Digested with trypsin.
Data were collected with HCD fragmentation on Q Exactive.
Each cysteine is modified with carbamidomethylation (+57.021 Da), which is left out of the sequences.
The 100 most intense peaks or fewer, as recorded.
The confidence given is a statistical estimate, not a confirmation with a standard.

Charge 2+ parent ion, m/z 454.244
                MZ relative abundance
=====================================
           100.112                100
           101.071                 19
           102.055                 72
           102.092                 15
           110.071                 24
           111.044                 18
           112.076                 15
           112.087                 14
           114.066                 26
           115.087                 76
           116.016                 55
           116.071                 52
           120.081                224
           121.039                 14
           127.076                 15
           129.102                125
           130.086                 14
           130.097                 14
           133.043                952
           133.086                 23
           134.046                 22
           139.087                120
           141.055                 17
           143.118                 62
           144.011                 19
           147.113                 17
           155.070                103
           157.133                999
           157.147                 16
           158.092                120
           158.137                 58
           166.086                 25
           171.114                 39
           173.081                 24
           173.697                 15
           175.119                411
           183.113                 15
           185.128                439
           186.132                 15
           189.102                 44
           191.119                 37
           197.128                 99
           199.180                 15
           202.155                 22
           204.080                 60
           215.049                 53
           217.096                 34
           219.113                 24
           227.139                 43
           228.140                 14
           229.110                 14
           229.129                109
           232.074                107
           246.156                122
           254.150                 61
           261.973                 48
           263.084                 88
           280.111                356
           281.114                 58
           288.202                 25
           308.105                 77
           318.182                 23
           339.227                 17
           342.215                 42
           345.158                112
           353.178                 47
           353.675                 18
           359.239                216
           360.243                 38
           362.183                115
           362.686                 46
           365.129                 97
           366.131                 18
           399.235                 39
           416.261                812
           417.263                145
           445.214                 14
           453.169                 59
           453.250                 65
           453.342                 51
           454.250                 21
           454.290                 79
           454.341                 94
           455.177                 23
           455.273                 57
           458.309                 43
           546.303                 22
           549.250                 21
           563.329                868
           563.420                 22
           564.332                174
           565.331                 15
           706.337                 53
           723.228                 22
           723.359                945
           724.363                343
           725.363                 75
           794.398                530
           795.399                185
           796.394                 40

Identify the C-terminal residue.
Arginine (R).

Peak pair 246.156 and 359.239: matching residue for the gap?
A gap of 113.083 fits leucine or isoleucine (L/I), residue mass 113.084.

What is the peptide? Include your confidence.
1. LACFGLAR - very strong

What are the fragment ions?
{"112.09": "Imm-R-NH3", "120.08": "Imm-F", "133.04": "Imm-C(cam)", "134.05": "Imm-C(cam) isotope", "143.12": "internal GL-CO", "157.13": "a2", "158.09": "y1-NH3", "158.14": "a2 isotope", "171.11": "internal GL", "175.12": "y1", "185.13": "b2", "186.13": "b2 isotope", "204.08": "internal AC-CO", "229.13": "y2-NH3", "232.07": "internal AC", "246.16": "y2", "280.11": "internal CF-CO", "281.11": "internal CF-CO isotope", "308.11": "internal CF", "318.18": "internal FGL", "342.22": "y3-NH3", "345.16": "b3", "359.24": "y3", "360.24": "y3 isotope", "362.18": "y6²⁺", "362.69": "y6²⁺ isotope", "365.13": "internal CFG", "366.13": "internal CFG isotope", "399.24": "y4-NH3", "416.26": "y4", "417.26": "y4 isotope", "546.30": "y5-NH3", "549.25": "b5", "563.33": "y5", "564.33": "y5 isotope", "565.33": "y5 2nd isotope", "706.34": "y6-NH3", "723.36": "y6", "724.36": "y6 isotope", "725.36": "y6 2nd isotope", "794.40": "y7", "795.40": "y7 isotope"}

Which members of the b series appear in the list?
b2, b3 and b5.